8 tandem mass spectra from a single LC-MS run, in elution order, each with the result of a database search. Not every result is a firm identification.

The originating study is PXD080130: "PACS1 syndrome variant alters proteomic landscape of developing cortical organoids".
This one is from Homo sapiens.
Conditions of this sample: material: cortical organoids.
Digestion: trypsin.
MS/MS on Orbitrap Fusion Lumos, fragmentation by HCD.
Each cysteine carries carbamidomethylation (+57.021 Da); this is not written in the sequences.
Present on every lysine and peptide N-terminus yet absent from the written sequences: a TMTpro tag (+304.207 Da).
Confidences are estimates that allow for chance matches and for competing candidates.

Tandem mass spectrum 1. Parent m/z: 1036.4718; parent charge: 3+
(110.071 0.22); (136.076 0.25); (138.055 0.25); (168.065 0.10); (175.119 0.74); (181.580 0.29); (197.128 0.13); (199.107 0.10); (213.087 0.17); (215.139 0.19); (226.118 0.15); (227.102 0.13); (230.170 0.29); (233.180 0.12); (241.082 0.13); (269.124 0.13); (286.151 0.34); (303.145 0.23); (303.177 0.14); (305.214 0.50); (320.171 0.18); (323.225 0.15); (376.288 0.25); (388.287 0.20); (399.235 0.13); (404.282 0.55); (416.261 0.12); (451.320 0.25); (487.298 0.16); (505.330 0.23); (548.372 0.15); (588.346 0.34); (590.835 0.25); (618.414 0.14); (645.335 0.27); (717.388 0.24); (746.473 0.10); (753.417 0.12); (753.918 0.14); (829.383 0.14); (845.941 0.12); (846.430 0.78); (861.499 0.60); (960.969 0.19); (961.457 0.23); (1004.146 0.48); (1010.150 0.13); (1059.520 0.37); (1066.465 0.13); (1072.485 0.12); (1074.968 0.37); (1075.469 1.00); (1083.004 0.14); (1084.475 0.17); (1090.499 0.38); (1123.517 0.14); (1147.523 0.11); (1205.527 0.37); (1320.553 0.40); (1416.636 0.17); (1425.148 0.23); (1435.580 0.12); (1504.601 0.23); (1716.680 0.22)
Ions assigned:
ion	m/z
y7	846.430
y1	175.119
b5	861.499
b1	404.282
tag ion	305.214
y11	1320.553
y9	1090.499
y10	1205.527
y18-H3PO4(2+)	1074.968
y5	588.346
y2-NH3	286.151
b7(2+)	590.835
imm Y	136.076
a1	376.288
y6	717.388
y8	961.457
b2	505.330
y13-H3PO4	1504.601
y15-H3PO4	1716.680
internal TL	215.139
internal YR	320.171
internal PD	213.087
y4	487.298
b10(2+) 13C	753.918
y2	303.177
b3	618.414
internal TL-H2O	197.128
y3-NH3	399.235
y9-H2O	1072.485
y3	416.261
y12	1435.580
b10(2+)	753.417
b4	746.473
Peptide candidates:
  VTLQDYRLPDS[Phospho]DDDEDEETAIQR 0.99
Matched intensity: 58% | Backbone bonds with an ion: 19 of 22 | Order not fixed by the main ion series: Y6-R7, L8-D10

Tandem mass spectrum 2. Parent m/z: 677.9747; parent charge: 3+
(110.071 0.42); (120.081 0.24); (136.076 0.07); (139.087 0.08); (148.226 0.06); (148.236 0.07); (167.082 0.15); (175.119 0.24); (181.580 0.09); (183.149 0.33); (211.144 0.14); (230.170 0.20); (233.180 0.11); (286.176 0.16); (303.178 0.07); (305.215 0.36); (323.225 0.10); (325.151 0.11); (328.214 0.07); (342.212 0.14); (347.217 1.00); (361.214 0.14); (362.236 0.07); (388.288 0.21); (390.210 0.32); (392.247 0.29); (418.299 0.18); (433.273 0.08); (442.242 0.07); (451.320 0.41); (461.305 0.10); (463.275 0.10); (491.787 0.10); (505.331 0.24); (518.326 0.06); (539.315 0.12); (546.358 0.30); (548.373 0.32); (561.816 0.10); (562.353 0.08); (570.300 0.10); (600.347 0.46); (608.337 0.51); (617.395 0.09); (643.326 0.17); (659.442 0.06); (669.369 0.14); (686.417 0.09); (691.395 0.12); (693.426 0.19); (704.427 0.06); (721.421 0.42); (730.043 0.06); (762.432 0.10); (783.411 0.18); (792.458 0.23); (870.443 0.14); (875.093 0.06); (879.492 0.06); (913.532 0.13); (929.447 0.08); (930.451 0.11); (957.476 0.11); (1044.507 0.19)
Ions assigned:
ion	m/z
b3-H3PO4	608.337
y5	600.347
b4-H3PO4	721.421
tag ion	305.215
y3	390.210
b1	392.247
imm F	120.081
y1	175.119
b5-H3PO4	792.458
y10-H3PO4	1044.507
y7-H3PO4	783.411
y6-H3PO4	669.369
y8-H3PO4	870.443
b2	539.315
y9-H3PO4	957.476
y2	303.178
b6-H3PO4	879.492
Peptide candidates:
  SFS[Phospho]LASSSNS[Phospho]PISQR 0.99
Matched intensity: 36% | Backbone bonds with an ion: 6 of 14 | Order not fixed by the main ion series: S3-S10, P11-I12

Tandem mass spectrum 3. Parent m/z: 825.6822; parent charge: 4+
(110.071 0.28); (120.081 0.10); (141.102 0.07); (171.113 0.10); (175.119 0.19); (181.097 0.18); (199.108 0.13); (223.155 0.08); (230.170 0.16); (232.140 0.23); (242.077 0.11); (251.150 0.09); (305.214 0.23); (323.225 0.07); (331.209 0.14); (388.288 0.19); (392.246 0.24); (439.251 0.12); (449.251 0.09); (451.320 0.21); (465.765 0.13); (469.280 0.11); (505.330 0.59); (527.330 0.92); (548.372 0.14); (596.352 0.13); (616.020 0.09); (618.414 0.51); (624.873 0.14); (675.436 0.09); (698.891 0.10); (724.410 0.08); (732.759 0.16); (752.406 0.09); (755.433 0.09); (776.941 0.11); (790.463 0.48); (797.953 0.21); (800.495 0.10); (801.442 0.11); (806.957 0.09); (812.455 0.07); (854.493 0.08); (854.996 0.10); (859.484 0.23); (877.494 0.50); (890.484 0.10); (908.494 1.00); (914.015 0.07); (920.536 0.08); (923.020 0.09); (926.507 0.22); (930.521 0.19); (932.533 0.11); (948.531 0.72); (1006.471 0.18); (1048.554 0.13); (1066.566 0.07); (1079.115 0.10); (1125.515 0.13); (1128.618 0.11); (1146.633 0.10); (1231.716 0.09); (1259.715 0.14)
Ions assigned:
ion	m/z
y9-H3PO4	908.494
y5	527.330
b7	948.531
b2	505.330
b3	618.414
b6	877.494
b5	790.463
imm H	110.071
b1	392.246
y2	232.140
b6-H2O	859.484
tag ion	305.214
y1	175.119
b7-H2O	930.521
internal PT-H2O	181.097
y9	1006.471
y3	331.209
b10	1259.715
internal PT	199.108
y6-H3PO4	596.352
b9-H2O	1128.618
b11(2+)	698.891
b9	1146.633
internal LG	171.113
b4	675.436
b12(2+)	755.433
internal LH	251.150
a10	1231.716
internal PTLH	449.251
a7	920.536
internal LH-CO	223.155
y7-H3PO4	724.410
b13(2+)	812.455
Peptide candidates:
  SLLGDSAPTLHLNKGT[Phospho]PSQS[Phospho]PVVGR 0.98
Matched intensity: 69% | Backbone bonds with an ion: 17 of 24 | Order not fixed by the main ion series: P8-T9, K14-T16, P17-S20, P21-V22

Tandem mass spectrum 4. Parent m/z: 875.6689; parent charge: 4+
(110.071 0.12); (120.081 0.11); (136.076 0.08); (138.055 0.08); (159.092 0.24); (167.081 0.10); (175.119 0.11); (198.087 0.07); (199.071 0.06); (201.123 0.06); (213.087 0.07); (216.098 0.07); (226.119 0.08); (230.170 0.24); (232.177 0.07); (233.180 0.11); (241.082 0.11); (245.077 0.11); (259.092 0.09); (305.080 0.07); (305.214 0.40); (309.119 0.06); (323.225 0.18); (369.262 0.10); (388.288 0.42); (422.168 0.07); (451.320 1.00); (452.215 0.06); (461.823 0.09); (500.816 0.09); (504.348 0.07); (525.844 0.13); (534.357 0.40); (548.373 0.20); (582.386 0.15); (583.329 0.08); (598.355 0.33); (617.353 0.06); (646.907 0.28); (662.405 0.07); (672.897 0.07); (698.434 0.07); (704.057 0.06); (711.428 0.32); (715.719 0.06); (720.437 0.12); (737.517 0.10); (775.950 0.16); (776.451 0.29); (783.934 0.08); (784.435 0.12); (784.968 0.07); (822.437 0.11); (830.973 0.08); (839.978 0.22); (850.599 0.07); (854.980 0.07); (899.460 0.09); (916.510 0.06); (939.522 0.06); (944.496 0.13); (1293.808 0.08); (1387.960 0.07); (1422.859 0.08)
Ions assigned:
ion	m/z
y1	451.320
y2-CH4SO	534.357
tag ion	305.214
y2	598.355
b7(2+)	711.428
b8(2+) 13C	776.451
b6(2+)	646.907
imm W	159.092
b9(2+)	839.978
b8(2+)	775.950
b5(2+)	582.386
b4(2+)	525.844
y3-CH4SO	720.437
y3	784.435
b1	737.517
b1(2+)	369.262
y4	899.460
b9-H2O(2+)	830.973
b2	850.599
Peptide candidates:
  KIAELEEEQSQGS[Phospho]TTNS[Phospho]DWM[Oxidation]K 0.15
  KIAELEEEQSQGS[Phospho]T[Phospho]TNSDWM[Oxidation]K 0.15
  KIAELEEEQSQGSTT[Phospho]NS[Phospho]DWM[Oxidation]K 0.10
  KIAELEEEQSQGST[Phospho]TNS[Phospho]DWM[Oxidation]K 0.10

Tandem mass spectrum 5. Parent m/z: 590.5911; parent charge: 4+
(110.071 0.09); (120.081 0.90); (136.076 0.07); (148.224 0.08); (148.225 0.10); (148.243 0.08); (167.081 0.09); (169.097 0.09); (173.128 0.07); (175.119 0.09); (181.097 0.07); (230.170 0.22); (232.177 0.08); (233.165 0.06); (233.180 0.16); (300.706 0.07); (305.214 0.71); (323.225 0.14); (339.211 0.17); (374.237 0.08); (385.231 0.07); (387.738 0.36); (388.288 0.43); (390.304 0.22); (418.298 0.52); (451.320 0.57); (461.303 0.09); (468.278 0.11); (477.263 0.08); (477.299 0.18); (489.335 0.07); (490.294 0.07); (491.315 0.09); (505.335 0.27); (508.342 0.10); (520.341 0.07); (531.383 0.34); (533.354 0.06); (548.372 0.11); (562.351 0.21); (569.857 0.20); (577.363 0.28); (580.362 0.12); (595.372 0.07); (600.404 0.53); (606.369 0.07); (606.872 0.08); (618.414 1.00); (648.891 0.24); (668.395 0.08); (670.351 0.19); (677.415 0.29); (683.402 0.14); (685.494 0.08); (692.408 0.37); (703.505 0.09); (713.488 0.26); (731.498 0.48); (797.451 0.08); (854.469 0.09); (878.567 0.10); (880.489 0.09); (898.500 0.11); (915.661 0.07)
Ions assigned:
ion	m/z
b3	618.414
imm F	120.081
tag ion	305.214
y1	451.320
b3-H2O	600.404
b1	418.298
b4	731.498
y8-H3PO4(2+)	692.408
b2	531.383
y3-H3PO4	577.363
y4-H3PO4(2+)	505.335
b4-H2O	713.488
y7-H3PO4(2+)	648.891
a1	390.304
internal EK	562.351
y5-H3PO4(2+)	569.857
b5	878.567
a4	703.505
y2-H3PO4	520.341
Peptide candidates:
  IISIFSGTEKGS[Phospho]K 0.99
Matched intensity: 59% | Backbone bonds with an ion: 6 of 12 | Order not fixed by the main ion series: S6-S12

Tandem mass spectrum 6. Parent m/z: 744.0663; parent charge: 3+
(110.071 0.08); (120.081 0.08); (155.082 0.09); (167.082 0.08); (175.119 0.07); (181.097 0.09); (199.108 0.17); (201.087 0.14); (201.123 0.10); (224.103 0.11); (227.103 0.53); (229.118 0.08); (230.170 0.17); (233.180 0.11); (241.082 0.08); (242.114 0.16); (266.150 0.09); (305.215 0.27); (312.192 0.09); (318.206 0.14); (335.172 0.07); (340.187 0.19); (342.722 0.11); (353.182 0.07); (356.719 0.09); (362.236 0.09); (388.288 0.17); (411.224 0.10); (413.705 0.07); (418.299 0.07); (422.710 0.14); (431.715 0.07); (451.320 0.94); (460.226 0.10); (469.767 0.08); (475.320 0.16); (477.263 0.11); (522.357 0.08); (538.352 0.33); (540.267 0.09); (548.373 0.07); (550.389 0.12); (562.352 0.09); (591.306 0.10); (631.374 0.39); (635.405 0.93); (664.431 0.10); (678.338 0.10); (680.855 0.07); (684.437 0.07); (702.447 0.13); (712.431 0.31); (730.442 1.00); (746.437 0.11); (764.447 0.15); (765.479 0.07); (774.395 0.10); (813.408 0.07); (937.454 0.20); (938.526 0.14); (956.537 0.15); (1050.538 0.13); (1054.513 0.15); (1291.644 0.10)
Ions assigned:
ion	m/z
b5-H3PO4	730.442
y1	451.320
y3	635.405
internal PE	227.103
b4-H3PO4	631.374
y2	538.352
tag ion	305.215
internal PEI	340.187
internal PE-CO	199.108
b2	475.320
y4	764.447
b7	1054.513
b7-H3PO4	956.537
internal AE	201.087
y3(2+)	318.206
y4-H2O	746.437
internal LS	201.123
internal PEIA	411.224
b3	562.352
internal PEIAE	540.267
b1	362.236
internal EV	229.118
Peptide candidates:
  GLSS[Phospho]VPEIAEVEPSK 0.98
Matched intensity: 59% | Backbone bonds with an ion: 8 of 14 | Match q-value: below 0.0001 | Order not fixed by the main ion series: S4-E7, I8-V11

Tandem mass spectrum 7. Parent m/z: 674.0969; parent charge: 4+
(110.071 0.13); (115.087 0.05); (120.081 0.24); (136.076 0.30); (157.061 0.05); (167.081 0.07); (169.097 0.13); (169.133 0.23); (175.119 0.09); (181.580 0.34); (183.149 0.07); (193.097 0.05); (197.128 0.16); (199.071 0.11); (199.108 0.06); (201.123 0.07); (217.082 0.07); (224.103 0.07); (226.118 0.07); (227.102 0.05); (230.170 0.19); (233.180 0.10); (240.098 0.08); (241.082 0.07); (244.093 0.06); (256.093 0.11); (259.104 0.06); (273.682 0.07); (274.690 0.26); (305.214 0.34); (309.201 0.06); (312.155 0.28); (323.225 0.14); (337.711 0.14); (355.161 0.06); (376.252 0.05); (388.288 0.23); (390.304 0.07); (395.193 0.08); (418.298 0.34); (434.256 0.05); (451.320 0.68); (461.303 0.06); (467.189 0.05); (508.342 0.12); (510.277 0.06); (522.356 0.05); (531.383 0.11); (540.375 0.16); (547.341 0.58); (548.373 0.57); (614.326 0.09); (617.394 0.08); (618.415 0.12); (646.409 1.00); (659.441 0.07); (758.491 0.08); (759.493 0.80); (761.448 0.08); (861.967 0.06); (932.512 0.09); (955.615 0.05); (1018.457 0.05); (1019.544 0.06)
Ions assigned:
ion	m/z
b3	646.409
b4	759.493
y1	451.320
b2	547.341
y2	548.373
tag ion	305.214
b1	418.298
imm Y	136.076
internal PVD	312.155
y2(2+)	274.690
internal PV-CO	169.133
internal PV	197.128
y4-H3PO4(2+)	337.711
a3	618.415
internal DT-H2O	199.071
y7-H3PO4	932.512
y5-H3PO4	761.448
y3-H3PO4	617.394
a1	390.304
internal DT	217.082
y3-H3PO4(2+)	309.201
y8-H3PO4(2+)	510.277
y8-H3PO4	1019.544
internal SGN	259.104
b6	955.615
Peptide candidates:
  IEVLPVDTGAGGYSGNSGS[Phospho]PK 0.99
Matched intensity: 64% | Backbone bonds with an ion: 7 of 20 | Order not fixed by the main ion series: P5-V6, D7-S19

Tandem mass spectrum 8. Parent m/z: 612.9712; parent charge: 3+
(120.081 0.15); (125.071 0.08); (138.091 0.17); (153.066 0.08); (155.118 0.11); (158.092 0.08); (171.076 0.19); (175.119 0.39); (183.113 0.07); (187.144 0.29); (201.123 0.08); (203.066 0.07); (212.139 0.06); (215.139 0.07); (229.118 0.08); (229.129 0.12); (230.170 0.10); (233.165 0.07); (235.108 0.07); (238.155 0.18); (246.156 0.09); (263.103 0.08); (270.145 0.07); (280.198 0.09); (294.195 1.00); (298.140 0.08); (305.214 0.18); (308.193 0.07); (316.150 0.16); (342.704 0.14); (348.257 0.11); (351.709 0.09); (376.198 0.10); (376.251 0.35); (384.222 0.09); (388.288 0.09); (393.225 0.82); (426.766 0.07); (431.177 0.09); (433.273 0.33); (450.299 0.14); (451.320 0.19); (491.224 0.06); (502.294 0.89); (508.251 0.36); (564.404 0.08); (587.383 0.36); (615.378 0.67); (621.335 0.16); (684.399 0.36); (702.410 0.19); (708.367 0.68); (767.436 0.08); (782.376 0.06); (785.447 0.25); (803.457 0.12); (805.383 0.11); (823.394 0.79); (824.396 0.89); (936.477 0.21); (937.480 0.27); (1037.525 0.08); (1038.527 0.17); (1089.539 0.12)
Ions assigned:
ion	m/z
b3-H3PO4	502.294
y3	393.225
y7	823.394
y6	708.367
b4-H3PO4	615.378
y1	175.119
y4	508.251
b1	376.251
b2	433.273
internal TL-CO	187.144
y8	936.477
b5-H3PO4	702.410
tag ion	305.214
y5	621.335
internal LDS	316.150
imm F	120.081
y2-NH3	229.129
b6-H3PO4	803.457
y7-H2O	805.383
a1	348.257
y3-NH3	376.198
internal DSLD	431.177
y2	246.156
internal LDS-H2O	298.140
internal IS	201.123
internal DF	263.103
y9	1037.525
internal LD	229.118
y1-NH3	158.092
internal TL	215.139
internal DF-CO	235.108
internal DS	203.066
internal IS-H2O	183.113
b5-H2O	782.376
y4-NH3	491.224
Peptide candidates:
  AGS[Phospho]ISTLDSLDFAR 0.99
Matched intensity: 59% | Backbone bonds with an ion: 11 of 13 | Order not fixed by the main ion series: S3-S5